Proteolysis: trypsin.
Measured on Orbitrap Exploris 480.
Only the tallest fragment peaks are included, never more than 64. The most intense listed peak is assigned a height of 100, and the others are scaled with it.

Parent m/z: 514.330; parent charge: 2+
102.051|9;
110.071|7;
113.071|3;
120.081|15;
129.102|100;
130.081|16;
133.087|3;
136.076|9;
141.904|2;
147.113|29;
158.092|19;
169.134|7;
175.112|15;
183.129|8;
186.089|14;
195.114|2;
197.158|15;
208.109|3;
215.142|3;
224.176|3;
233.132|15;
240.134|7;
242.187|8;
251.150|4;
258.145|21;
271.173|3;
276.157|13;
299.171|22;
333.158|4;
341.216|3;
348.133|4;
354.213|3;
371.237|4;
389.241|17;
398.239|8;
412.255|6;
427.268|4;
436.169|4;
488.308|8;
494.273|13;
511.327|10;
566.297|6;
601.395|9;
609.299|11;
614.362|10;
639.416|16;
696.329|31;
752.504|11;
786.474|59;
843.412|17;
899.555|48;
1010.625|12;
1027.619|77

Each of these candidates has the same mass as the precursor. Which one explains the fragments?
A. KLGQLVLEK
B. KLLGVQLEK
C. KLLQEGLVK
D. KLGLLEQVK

A, KLGQLVLEK. Looking at matched b and y ions, we get 11 for A, 8 for B, 4 for C and 4 for D.

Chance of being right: 0.99
Ions assigned:
147.113: y1
276.157: y2
389.241: y3
488.308: y4
601.395: y5
786.474: y7
899.555: y8
242.187: b2
427.268: b4
639.416: b6
752.504: b7
129.102: y1-H2O
258.145: y2-H2O
224.176: b2-H2O
299.171: int(LGQ)
341.216: int(QLV)
398.239: int(GQLV)
412.255: int(LGQL)